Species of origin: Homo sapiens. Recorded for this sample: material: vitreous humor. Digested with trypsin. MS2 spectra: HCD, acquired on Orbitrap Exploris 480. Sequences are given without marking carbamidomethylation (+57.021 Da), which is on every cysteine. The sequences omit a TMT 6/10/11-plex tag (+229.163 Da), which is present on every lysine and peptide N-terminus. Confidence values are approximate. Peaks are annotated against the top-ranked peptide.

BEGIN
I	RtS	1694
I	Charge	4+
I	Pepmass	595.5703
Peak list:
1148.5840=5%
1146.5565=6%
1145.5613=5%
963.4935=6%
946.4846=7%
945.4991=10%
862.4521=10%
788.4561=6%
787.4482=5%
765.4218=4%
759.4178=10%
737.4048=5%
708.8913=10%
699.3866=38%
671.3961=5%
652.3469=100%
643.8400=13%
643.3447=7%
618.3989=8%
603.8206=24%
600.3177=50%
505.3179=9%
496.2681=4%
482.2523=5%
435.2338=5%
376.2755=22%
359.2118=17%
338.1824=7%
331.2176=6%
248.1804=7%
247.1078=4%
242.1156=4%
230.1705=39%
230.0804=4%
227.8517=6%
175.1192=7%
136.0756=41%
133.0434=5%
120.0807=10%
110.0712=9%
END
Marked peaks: 136.08 -> Imm-Y; 230.17 -> whole tag; 242.12 -> int(P(ox)Q); 331.22 -> a1; 359.21 -> b1; 376.28 -> y1; 435.23 -> y9+++; 600.32 -> b3; 603.82 -> y8++; 643.34 -> y9-H2O++; 643.84 -> y9-NH3++; 652.35 -> y9++; 671.40 -> a4; 699.39 -> b4; 708.89 -> y10++; 737.40 -> y4; 759.42 -> y11++; 862.45 -> b5; 963.49 -> b6
Peptide matches:
#1 EP(ox)QVYTLPPSREEMTK | 75%
Neutral mass: 2378.252 Da